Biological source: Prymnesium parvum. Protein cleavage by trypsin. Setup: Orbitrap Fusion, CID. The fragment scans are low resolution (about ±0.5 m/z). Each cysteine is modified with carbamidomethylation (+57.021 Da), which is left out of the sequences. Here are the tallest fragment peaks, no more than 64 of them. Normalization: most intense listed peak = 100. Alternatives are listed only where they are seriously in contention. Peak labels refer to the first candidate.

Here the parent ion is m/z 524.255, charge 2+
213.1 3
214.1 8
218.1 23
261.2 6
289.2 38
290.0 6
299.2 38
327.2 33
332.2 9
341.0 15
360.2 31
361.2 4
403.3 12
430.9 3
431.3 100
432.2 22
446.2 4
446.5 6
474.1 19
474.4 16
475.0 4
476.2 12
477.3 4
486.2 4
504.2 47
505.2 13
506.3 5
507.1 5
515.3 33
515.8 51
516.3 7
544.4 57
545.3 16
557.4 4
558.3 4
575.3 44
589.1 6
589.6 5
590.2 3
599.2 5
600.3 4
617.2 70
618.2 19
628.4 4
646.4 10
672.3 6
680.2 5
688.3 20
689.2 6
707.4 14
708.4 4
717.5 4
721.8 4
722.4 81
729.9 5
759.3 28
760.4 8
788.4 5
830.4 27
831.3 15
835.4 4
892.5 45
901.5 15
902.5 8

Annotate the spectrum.
y5 431.3
b6 617.2
y6 544.4
b5 504.2
y3 289.2
precursor-H2O++ 515.3
y4 360.2
b8 759.3
b9 830.4
y2 218.1
y5 M+1 432.2
b7 688.3
b6 M+1 618.2
y6 M+1 545.3
b10 901.5
b4 341.0
b9 M+1 831.3
y7 707.4
b5 M+1 505.2
a5 476.2
b10 M+1 902.5
b8 M+1 760.4
b7 M+1 689.2
b6-H2O 599.2
y7 M+1 708.4
b5-H2O 486.2
y4 M+1 361.2

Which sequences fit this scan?
(pyro)-QGGDYIAAAAK - 99%

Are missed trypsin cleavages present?
None present.

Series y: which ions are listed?
y2, y3, y4, y5, y6 and y7.